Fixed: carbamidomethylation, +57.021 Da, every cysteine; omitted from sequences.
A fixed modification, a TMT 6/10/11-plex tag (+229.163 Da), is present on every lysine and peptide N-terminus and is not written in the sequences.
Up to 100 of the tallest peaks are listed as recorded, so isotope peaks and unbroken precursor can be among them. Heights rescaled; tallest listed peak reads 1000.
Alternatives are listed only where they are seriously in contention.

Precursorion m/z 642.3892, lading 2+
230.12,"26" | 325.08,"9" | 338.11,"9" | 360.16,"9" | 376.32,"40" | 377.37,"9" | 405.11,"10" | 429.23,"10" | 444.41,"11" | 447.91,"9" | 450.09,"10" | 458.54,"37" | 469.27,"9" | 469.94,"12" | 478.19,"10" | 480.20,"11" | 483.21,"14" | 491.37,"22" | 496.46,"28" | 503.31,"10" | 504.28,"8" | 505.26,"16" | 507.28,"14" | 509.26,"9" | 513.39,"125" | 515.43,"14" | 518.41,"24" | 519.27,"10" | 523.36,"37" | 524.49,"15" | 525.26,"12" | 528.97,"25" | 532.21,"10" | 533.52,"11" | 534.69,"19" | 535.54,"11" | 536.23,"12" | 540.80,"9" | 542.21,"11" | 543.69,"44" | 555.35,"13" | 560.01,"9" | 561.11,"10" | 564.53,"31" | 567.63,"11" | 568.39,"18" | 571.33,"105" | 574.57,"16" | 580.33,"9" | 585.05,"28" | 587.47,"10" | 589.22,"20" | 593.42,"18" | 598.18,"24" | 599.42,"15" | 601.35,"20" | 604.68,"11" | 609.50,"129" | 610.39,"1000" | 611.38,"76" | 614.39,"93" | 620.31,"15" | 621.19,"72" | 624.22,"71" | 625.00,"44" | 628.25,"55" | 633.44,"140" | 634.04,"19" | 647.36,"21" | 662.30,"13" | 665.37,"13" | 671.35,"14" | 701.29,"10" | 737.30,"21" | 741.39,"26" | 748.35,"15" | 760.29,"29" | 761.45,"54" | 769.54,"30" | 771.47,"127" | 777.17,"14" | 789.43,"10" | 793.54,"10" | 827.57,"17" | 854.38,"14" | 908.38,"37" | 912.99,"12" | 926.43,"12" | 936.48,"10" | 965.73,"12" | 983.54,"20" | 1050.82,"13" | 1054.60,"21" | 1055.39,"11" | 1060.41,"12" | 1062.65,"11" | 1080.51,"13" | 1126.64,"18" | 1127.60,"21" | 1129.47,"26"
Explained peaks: y1 (376.32) | y2 (513.39) | y3 (628.25) | y4 (741.39) | y6 (983.54) | b5 (771.47) | b6 (908.38) | y2-17 (496.46) | y3-18 (610.39) | prec-18^2 (633.44) | y1 isotope (377.37)
Suggested sequence: ALELDHK
Probability correct: 85%
Elemental formula: C52[13C]8H100N12[15N]2O16
Theoretical neutral mass: 1282.7651 Da
Mass error: -1.0 ppm
Matched intensity: 46%
Backbone bonds with an ion: 5 of 6
From protein: DnaJ homolog subfamily C member 7 (DNAJC7, Q99615)
Organism: Homo sapiens
Observed mass: 1282.764 Da
Stretches of unproven order: L2-E3

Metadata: This one is from Homo sapiens. Sample conditions: fraction: 2. Protease used: trypsin. For these measurements the instrument was Orbitrap Fusion Lumos and fragmentation was done by CID. Low-resolution MS/MS; allow 0.5 m/z on fragment masses.